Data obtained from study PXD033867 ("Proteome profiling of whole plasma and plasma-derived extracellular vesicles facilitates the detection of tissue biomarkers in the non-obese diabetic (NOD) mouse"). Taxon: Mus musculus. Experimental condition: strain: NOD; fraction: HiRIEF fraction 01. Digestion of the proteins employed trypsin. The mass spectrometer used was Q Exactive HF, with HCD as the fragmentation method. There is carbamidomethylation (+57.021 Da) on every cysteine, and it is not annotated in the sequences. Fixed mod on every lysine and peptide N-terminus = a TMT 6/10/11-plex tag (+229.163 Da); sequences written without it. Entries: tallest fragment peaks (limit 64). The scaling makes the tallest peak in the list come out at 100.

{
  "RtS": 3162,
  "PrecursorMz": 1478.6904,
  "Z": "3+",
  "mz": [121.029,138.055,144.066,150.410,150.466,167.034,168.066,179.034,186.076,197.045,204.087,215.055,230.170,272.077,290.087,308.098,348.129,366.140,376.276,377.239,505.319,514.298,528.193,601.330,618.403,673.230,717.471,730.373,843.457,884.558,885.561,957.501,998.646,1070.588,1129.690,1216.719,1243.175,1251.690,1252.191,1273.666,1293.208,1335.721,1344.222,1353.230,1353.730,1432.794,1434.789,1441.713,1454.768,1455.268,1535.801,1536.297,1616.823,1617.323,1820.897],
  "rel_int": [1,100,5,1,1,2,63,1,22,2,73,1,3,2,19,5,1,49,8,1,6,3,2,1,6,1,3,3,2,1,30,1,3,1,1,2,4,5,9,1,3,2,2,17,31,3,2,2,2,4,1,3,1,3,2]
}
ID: none found